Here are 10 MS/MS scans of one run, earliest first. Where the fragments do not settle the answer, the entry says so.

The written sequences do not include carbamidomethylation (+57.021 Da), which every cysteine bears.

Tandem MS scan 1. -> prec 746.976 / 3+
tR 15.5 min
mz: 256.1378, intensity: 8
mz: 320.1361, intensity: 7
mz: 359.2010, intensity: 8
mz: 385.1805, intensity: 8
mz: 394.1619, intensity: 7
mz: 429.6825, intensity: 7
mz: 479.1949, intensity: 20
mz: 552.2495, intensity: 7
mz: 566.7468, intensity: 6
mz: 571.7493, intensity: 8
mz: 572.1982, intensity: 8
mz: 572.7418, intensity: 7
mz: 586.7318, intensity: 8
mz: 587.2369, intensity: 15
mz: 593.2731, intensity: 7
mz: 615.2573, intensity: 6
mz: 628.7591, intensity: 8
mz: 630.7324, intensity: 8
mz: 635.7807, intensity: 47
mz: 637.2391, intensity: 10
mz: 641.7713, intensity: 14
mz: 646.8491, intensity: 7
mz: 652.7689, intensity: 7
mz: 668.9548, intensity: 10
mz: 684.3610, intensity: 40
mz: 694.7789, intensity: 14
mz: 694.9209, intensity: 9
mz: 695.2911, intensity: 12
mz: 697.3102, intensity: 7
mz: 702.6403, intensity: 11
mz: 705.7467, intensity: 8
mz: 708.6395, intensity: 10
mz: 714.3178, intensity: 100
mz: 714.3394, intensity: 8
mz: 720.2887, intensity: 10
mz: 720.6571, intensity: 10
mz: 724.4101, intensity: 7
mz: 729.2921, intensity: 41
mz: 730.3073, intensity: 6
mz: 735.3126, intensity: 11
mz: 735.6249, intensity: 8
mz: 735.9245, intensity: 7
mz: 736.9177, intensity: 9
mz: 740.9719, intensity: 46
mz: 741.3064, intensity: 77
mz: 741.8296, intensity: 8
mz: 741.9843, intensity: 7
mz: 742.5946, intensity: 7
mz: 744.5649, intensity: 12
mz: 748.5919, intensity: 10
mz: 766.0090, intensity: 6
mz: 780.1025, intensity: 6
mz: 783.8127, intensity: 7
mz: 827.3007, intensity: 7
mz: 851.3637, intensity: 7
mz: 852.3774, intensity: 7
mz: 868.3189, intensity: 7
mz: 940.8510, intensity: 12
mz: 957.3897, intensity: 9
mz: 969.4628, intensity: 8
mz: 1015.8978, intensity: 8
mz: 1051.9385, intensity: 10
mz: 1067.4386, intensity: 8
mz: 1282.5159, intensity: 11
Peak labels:
y(3)+ +SPR 359.2010
y(6)+ +PVE 684.3610
y(7)+ +S(+79.97) 851.3637
y(9)+ +TD 1067.4386
y(11)+ +SQ 1282.5159
y(11)++ 641.7713
y(17)++ 1015.8978
b(8)+ 957.3897
b(8)++ 479.1949
b(10)++ +SQ 586.7318
b(12)++ +TD 694.7789
b(16)++ 940.8510
y(9)-H3PO4+ 969.4628
b(3)-NH3+ 320.1361
b(11)-NH3++ 628.7591
b(13)-H3PO4++ 729.2921
prec-H3PO4+++ 714.3178
prec-H2O+++ 740.9719
prec-NH3+++ 741.3064
Top hit: HAQRS(+79.97)PEASQTDS(+79.97)PVESPR
Certainty: fairly confident, 90%
Chemical formula: C84H137N29O39P2
Matched intensity: 52%
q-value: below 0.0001
Protein's organism: Homo sapiens
Neutral mass: 2237.906 Da

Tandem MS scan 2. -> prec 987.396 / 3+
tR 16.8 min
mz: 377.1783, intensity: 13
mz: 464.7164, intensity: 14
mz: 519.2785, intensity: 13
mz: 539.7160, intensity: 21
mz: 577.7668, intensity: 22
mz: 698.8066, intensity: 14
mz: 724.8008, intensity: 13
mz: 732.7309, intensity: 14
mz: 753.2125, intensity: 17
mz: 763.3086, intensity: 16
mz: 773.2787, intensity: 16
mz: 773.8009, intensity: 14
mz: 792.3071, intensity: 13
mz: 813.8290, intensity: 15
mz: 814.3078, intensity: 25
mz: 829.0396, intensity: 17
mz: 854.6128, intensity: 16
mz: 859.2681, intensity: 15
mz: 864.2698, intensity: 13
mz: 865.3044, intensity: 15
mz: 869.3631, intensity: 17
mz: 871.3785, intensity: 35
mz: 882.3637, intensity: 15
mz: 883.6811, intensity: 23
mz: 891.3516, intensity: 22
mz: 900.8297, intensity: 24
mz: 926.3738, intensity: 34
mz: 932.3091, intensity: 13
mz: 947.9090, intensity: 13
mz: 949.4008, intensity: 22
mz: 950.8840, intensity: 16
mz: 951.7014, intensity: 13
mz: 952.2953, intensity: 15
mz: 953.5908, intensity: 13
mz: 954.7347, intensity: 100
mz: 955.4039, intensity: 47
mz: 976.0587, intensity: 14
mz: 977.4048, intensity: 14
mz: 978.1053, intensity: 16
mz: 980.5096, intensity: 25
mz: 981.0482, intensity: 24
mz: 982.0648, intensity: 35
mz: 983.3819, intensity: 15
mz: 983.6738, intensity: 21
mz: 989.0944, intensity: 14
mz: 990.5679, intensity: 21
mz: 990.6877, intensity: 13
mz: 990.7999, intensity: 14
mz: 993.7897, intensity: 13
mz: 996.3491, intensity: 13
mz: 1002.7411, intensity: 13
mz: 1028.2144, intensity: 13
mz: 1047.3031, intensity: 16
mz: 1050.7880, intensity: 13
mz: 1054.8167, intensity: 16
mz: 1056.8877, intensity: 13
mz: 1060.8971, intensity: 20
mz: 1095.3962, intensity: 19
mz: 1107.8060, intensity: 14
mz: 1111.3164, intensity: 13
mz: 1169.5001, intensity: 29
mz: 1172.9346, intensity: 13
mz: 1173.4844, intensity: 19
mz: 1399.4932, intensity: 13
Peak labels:
y(7)++ 377.1783
b(20)++ 1060.8971
y(18)-NH3++ 891.3516
y(19)-H2O++ 926.3738
b(18)-H2O++ 950.8840
b(21)-H2O++ 1095.3962
prec-H3PO4+++ 954.7347
Top hit: S(+79.97)PEGPREEEAAGGEEESPDSSPHGEASR
Certainty: doubtful, 30%
Lower-ranked matches: SPEGPREEEAAGGEEESPDSS(+79.97)PHGEASR - doubtful, 15%; SPEGPREEEAAGGEEES(+79.97)PDSSPHGEASR - doubtful, 5%; another sequence or form - tentative, 50%
Neutral mass: 2959.166 Da

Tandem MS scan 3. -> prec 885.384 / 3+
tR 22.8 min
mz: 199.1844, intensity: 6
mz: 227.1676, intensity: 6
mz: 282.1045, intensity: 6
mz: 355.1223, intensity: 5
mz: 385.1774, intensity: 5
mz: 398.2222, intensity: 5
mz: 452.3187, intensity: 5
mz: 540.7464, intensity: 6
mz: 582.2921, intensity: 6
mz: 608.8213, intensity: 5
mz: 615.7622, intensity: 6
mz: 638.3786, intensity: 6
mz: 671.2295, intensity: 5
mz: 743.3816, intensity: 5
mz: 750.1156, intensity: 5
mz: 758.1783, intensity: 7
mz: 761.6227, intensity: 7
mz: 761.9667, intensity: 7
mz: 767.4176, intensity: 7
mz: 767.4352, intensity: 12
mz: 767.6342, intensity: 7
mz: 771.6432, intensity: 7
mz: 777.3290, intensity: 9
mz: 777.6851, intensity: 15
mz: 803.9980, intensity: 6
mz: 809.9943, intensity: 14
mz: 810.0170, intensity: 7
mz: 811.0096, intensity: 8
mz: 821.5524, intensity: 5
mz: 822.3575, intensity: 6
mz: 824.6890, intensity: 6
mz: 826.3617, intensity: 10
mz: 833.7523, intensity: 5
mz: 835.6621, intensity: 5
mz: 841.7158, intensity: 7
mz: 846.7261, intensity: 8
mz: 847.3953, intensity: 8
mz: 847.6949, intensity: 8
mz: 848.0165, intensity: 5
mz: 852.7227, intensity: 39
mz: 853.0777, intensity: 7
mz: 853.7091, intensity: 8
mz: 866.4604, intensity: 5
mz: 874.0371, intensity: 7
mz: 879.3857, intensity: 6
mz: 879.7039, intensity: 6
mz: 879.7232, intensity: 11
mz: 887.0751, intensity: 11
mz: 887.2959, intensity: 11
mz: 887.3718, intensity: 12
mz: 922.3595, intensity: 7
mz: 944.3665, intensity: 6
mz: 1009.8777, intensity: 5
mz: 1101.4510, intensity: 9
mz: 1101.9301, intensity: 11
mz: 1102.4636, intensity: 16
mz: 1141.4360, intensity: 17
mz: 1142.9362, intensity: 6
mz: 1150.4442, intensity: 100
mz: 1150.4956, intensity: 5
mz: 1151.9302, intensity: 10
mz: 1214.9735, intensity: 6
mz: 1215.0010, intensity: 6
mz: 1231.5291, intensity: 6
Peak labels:
y(3)+ +HNK 398.2222
y(10)++ 615.7622
y(15)++ 944.3665
y(18)++ +GEE 1101.9301
y(19)++ +P 1150.4442
y(20)+++ +K 809.9943
y(21)+++ +L 847.6949
b(4)+ 452.3187
b(6)+ +GE 638.3786
b(7)+ +E 767.4352
y(19)-H2O++ 1141.4360
a(2)+ 199.1844
prec-H3PO4+++ 852.7227
prec-H2O+++ 879.3857
prec-NH3+++ 879.7039
prec-H2O+++ isotope 879.7232
Top hit: LLKPGEEPSEY(+79.97)TDEEDTKDHNK
Certainty: doubtful, 35%
Lower-ranked matches: LLKPGEEPS(+79.97)EYTDEEDTKDHNK - doubtful, 20%; LLKPGEEPSEYT(+79.97)DEEDTKDHNK - doubtful, 20%; LLKPGEEPSEYTDEEDT(+79.97)KDHNK - doubtful, 15%
Protein's organism: Homo sapiens
Neutral mass: 2653.130 Da

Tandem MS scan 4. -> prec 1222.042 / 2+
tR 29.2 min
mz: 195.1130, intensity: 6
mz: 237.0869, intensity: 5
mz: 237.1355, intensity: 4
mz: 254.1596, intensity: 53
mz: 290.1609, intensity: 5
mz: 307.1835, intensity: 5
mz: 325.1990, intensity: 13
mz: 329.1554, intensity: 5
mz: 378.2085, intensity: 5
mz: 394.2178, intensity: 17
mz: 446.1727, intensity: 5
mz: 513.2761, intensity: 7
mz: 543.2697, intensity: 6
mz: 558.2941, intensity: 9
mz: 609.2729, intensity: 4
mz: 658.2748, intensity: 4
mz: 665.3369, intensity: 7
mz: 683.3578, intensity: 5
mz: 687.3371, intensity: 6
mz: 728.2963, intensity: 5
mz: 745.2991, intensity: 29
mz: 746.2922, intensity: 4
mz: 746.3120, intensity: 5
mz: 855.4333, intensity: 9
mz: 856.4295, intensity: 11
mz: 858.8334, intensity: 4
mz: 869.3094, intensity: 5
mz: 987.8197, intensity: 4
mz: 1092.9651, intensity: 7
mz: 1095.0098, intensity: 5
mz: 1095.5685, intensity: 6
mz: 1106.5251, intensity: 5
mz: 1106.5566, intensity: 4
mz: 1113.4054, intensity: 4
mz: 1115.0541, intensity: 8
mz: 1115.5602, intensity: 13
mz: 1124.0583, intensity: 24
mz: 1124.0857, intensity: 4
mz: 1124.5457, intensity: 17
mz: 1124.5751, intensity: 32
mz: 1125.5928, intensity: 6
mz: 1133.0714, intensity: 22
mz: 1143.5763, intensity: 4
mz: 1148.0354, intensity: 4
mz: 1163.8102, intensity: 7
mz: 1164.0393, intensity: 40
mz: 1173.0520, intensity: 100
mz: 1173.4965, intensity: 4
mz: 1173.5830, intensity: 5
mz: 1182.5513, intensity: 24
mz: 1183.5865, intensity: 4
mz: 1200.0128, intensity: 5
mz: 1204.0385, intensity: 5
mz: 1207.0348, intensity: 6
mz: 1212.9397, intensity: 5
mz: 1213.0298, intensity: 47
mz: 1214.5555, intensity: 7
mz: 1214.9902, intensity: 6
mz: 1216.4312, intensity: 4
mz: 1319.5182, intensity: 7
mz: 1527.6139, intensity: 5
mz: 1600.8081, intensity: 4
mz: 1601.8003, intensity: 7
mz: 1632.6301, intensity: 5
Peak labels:
y(5)+ 558.2941
y(6)+ +E 687.3371
y(8)+ +PA 855.4333
y(11)+ +PAT 1124.5751
y(15)+ 1600.8081
b(2)+ +RP 254.1596
b(3)+ +A 325.1990
b(11)+ 1319.5182
y(11)-H2O+ 1106.5566
y(21)-H3PO4++ 1095.0098
b(2)-NH3+ 237.1355
b(3)-H2O+ 307.1835
b(4)-H3PO4+ 394.2178
b(6)-H2O+ 658.2748
b(7)-H3PO4+ 745.2991
prec-H3PO4++ 1173.0520
prec-H2O++ 1213.0298
y(15)+ isotope 1601.8003
Top hit: RPAS(+79.97)PSS(+79.97)PEHLPATPAESPAQR
Certainty: tentative, 50%
Lower-ranked matches: RPAS(+79.97)PS(+79.97)SPEHLPATPAESPAQR - doubtful, 35%; another sequence or form - doubtful, 15%
Protein's organism: Homo sapiens
Neutral mass: 2442.069 Da

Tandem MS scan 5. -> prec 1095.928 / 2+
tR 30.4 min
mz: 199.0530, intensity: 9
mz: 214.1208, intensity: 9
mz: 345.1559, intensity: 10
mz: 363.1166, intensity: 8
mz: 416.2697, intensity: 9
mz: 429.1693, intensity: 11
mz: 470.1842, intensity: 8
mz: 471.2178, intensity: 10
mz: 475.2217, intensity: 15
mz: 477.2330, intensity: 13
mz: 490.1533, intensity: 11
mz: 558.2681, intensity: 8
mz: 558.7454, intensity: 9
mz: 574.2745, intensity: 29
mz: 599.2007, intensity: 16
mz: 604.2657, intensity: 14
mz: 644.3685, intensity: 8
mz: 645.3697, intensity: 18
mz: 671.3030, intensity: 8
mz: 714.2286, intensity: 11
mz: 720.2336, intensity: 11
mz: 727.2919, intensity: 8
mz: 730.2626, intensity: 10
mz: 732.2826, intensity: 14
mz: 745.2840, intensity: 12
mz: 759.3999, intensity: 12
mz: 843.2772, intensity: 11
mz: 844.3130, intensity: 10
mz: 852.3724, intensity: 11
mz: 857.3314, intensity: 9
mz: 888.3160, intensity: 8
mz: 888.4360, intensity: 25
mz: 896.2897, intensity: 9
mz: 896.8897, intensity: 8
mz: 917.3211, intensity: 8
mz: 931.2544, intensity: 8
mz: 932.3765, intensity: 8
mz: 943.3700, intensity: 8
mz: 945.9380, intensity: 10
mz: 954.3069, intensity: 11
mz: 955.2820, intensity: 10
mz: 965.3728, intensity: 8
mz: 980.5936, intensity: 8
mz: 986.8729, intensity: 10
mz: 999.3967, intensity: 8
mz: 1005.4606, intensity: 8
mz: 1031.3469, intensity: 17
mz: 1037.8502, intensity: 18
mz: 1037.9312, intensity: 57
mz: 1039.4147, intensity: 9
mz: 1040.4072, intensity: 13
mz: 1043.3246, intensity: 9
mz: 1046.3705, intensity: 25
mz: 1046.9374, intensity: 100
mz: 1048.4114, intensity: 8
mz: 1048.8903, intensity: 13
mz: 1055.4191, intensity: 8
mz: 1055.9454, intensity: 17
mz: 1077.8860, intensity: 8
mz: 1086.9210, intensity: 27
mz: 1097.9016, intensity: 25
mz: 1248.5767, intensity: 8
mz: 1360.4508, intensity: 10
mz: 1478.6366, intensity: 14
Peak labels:
y(3)+ +LQR 416.2697
y(5)+ +DL 644.3685
y(6)+ +D 759.3999
y(7)+ +E 888.4360
b(5)+ 599.2007
b(6)+ +D 714.2286
b(7)+ +E 843.2772
b(15)++ 888.3160
y(16)-H3PO4++ 932.3765
prec-H3PO4++ 1046.9374
prec-H2O++ 1086.9210
Top hit: KTSS(+79.97)DDESEEDEDDLLQR
Certainty: doubtful, 35%
Lower-ranked matches: KTS(+79.97)SDDESEEDEDDLLQR - doubtful, 35%; KT(+79.97)SSDDESEEDEDDLLQR - doubtful, 15%
Protein's organism: Homo sapiens
Neutral mass: 2189.841 Da

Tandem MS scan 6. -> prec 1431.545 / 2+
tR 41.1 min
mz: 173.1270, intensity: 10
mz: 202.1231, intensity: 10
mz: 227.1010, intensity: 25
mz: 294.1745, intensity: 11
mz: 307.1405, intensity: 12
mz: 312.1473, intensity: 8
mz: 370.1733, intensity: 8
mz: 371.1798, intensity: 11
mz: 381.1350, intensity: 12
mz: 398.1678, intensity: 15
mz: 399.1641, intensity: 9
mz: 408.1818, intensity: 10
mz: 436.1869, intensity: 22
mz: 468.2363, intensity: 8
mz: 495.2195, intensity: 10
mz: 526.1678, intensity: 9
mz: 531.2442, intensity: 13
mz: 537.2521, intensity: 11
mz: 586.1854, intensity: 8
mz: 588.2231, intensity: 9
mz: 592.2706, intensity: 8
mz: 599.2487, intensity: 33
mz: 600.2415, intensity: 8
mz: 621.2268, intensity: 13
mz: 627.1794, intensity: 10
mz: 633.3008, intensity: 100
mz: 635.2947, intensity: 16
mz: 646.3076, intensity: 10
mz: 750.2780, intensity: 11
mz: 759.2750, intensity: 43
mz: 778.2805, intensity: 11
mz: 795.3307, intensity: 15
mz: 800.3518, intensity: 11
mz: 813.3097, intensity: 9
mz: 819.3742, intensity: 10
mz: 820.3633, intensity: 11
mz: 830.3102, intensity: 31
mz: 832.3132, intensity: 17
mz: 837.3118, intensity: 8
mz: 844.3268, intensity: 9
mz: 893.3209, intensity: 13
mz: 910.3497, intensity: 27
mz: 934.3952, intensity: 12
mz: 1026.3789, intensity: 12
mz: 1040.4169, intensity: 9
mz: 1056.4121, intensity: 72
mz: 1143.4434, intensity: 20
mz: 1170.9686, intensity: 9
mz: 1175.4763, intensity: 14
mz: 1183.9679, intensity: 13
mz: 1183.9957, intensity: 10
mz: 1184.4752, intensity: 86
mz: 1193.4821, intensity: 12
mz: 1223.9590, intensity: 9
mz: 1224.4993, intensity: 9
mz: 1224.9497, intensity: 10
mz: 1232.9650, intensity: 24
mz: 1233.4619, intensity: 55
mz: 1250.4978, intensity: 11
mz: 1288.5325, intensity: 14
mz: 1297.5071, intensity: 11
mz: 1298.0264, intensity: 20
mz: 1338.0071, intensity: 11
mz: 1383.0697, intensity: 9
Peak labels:
y(2)+ +CK 307.1405
y(3)+ +E 436.1869
y(4)+ +Y 599.2487
y(5)+ +C 759.2750
y(6)+ +A 830.3102
y(8)+ +PE 1056.4121
y(9)+ +S 1143.4434
y(21)++ 1232.9650
y(22)++ +E 1297.5071
b(4)+ 398.1678
b(5)+ +P 495.2195
b(6)+ +P 592.2706
y(21)-H3PO4++ 1183.9957
y(21)-H2O++ 1223.9590
b(4)-NH3+ 381.1350
b(12)-NH3+ 1193.4821
a(4)+ 370.1733
int PEACYE 750.2780
y(21)++ isotope 1233.4619
Top hit: GNPEPPVSGEMDDNS(+79.97)LSPEACYECK
Certainty: leaning, 65%
Lower-ranked matches: GNPEPPVS(+79.97)GEMDDNSLSPEACYECK - doubtful, 20%; GNPEPPVSGEMDDNSLS(+79.97)PEACYECK - doubtful, 5%
Protein's organism: Homo sapiens
Neutral mass: 2861.075 Da

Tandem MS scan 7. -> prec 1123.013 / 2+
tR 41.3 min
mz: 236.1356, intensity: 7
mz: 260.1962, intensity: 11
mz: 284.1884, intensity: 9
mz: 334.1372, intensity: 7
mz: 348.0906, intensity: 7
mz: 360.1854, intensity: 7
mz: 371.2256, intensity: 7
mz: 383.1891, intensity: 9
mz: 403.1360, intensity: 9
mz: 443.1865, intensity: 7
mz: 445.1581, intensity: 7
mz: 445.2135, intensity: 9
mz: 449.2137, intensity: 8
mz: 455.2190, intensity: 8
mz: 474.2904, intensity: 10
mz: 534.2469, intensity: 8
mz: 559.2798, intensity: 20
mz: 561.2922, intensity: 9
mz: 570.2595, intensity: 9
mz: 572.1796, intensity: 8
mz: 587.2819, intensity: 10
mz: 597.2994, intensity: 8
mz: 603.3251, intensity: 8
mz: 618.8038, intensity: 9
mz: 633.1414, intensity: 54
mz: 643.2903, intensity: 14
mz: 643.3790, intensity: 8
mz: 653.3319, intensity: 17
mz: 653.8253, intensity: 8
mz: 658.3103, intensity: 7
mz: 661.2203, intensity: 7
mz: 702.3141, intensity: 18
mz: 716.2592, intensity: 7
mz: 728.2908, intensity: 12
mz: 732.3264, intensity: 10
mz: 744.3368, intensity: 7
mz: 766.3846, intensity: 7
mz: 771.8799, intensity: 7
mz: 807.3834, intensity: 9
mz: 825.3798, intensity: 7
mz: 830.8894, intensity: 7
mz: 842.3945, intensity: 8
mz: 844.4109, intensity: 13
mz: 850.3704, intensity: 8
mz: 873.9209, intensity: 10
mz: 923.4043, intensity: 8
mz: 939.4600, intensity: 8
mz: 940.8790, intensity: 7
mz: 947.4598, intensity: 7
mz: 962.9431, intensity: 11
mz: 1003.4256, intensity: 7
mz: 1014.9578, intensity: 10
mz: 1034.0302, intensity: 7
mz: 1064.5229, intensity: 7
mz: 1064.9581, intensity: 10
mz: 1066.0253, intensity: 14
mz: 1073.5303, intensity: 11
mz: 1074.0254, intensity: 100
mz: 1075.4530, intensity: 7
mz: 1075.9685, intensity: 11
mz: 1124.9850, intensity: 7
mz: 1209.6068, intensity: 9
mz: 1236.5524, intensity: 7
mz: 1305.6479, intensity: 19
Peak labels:
y(5)+ 561.2922
y(6)+ +S(+79.97) 728.2908
y(13)++ 702.3141
b(6)+ 587.2819
b(9)+ +PSA 842.3945
b(10)+ +P 939.4600
y(13)-H3PO4+ 1305.6479
y(13)-H3PO4++ 653.3319
y(18)-H3PO4++ 873.9209
y(19)-H3PO4++ 947.4598
b(3)-H2O+ 236.1356
a(6)+ 559.2798
prec-H3PO4++ 1074.0254
int FGE 334.1372
Top hit: GPVFGEPSAPPHTSGVS(+79.97)LGESR
Certainty: tentative, 60%
Lower-ranked matches: GPVFGEPSAPPHTS(+79.97)GVSLGESR - doubtful, 15%; GPVFGEPSAPPHT(+79.97)SGVSLGESR - doubtful, 5%; GPVFGEPSAPPHTSGVSLGES(+79.97)R - doubtful, 5%
Protein's organism: Homo sapiens
Neutral mass: 2244.011 Da

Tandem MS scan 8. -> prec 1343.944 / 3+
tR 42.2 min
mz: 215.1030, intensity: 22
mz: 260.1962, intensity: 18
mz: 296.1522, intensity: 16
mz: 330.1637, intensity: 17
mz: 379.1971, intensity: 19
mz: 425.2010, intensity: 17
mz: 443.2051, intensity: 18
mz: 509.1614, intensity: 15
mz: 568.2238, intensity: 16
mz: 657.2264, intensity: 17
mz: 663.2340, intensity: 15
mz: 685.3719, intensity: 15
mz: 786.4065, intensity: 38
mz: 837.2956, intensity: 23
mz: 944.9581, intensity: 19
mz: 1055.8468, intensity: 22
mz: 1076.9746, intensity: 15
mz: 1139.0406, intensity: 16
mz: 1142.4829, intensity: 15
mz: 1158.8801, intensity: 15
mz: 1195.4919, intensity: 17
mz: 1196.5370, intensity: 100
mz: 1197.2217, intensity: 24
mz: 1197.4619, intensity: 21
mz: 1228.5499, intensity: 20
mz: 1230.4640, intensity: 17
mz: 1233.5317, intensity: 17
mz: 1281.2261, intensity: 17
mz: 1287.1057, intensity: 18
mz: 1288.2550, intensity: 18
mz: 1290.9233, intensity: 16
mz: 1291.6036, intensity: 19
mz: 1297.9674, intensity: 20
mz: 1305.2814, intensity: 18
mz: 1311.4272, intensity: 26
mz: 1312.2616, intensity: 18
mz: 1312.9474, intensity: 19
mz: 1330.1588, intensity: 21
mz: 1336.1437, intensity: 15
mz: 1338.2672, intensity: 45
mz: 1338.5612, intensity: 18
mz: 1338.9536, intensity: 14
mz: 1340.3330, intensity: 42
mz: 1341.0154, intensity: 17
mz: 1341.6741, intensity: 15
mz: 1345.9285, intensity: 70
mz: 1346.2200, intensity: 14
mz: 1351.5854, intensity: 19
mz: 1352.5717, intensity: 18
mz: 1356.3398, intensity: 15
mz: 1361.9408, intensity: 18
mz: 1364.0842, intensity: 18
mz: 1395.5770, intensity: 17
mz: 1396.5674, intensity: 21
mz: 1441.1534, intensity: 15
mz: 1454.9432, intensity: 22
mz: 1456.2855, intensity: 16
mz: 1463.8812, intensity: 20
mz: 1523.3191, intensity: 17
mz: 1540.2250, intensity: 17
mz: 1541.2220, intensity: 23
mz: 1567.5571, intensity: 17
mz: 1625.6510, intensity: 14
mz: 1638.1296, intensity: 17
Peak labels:
y(2)+ +IK 260.1962
y(6)+ 786.4065
y(22)++ 1287.1057
y(25)++ +PNP 1441.1534
y(27)++ +PT 1540.2250
b(2)+ +(+42.01)-AT 215.1030
b(4)+ +VE 443.2051
b(4)-H2O+ 425.2010
prec-NH3+++ 1338.2672
Top hit: (+42.01)-ATVEPETT(+79.97)PTPNPPTTEEEKTESNQEVANPEHYIK
Certainty: tentative, 45%
Lower-ranked matches: (+42.01)-ATVEPETTPT(+79.97)PNPPTTEEEKTESNQEVANPEHYIK - doubtful, 5%; (+42.01)-ATVEPET(+79.97)TPTPNPPTTEEEKTESNQEVANPEHYIK - doubtful, 5%; another sequence or form - tentative, 45%
Neutral mass: 4028.810 Da

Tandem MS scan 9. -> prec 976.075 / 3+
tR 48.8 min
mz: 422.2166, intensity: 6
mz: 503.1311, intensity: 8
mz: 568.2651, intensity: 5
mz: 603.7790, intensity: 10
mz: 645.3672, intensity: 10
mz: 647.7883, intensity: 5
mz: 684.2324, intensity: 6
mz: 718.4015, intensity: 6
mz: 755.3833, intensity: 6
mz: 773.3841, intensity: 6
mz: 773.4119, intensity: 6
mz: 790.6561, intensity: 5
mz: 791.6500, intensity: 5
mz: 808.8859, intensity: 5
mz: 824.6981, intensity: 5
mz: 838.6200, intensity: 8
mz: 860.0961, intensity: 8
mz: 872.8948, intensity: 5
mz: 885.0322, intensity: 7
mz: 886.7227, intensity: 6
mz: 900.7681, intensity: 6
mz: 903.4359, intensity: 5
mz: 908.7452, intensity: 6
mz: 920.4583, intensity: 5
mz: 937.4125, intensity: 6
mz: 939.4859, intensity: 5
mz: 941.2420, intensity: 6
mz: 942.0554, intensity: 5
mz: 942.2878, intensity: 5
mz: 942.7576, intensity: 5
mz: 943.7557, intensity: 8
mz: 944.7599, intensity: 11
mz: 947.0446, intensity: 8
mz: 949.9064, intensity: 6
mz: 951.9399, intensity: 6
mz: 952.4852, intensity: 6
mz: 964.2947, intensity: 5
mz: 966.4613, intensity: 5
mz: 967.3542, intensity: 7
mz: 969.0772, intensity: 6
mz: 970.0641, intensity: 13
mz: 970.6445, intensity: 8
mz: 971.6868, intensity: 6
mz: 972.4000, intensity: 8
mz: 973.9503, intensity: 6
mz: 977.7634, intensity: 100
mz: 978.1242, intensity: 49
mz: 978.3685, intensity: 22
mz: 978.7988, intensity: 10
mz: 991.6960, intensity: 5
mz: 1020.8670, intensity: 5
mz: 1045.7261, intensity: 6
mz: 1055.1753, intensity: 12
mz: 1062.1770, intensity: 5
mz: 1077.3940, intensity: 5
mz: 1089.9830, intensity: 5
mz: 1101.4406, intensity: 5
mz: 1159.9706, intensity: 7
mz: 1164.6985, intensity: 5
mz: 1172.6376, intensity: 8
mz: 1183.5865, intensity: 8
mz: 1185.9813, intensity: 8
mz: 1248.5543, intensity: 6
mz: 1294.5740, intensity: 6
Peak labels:
y(6)+ 773.4119
y(10)+ 1172.6376
y(13)++ +DEE 773.3841
b(17)++ 1020.8670
b(18)++ +I 1077.3940
prec-H2O+++ 970.0641
Top hit: HLES(+79.97)SDEDEKMDEESAQIEEVLQR
Certainty: doubtful, 25%
Lower-ranked matches: HLESS(+79.97)DEDEKMDEESAQIEEVLQR - doubtful, 25%; HLESSDEDEKMDEES(+79.97)AQIEEVLQR - doubtful, 10%; another sequence or form - tentative, 40%
Neutral mass: 2925.203 Da

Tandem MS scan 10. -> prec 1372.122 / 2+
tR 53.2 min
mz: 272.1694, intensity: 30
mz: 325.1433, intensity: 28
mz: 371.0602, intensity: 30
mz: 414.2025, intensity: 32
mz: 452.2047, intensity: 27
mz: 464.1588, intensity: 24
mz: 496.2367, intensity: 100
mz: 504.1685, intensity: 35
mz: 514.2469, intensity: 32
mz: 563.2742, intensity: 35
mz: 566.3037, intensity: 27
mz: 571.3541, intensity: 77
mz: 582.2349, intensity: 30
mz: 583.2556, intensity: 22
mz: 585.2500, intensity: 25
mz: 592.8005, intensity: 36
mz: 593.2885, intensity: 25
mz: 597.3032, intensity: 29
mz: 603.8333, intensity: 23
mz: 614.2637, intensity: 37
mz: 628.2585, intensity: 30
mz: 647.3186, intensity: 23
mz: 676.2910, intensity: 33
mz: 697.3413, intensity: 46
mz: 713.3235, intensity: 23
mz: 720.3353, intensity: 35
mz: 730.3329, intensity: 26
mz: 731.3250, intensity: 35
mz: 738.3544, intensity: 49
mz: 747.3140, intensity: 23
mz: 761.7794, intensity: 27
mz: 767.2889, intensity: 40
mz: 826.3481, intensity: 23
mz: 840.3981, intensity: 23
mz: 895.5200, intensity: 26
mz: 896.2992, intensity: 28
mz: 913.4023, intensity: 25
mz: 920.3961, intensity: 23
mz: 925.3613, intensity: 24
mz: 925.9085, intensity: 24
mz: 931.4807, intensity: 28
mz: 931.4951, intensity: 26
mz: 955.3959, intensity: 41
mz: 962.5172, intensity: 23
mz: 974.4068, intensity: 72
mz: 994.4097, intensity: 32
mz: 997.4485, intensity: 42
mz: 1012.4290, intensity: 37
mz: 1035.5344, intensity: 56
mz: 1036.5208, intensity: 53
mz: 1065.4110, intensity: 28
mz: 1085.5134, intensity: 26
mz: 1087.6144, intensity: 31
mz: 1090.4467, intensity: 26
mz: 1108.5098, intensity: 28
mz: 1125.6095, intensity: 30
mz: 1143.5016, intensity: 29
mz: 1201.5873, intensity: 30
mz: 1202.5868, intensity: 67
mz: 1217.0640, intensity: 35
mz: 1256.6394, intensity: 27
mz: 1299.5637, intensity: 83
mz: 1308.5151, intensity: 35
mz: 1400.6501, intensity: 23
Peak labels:
y(5)+ 571.3541
y(6)+ +S(+79.97) 738.3544
y(9)+ +PVT 1035.5344
y(11)+ +PS(+79.97) 1299.5637
b(5)+ 514.2469
b(7)+ +SE 730.3329
b(11)+ 1143.5016
y(6)-H2O+ 720.3353
y(11)-H3PO4+ 1201.5873
b(5)-H2O+ 496.2367
b(8)-H2O+ 826.3481
b(9)-H2O+ 955.3959
b(10)-H2O+ 1012.4290
Top hit: EPTSVSENEGISTIPS(+79.97)PVTS(+79.97)PVLSR
Certainty: fairly confident, 85%
Lower-ranked matches: another sequence or form - doubtful, 15%
Chemical formula: C110H185N29O48P2
Matched intensity: 28%
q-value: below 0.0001
Protein's organism: Homo sapiens
Neutral mass: 2742.229 Da

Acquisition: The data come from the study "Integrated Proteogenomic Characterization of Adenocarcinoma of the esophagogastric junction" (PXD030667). Sample species: Homo sapiens. Protease for the digest: trypsin. The mass spectrometer was autoflex.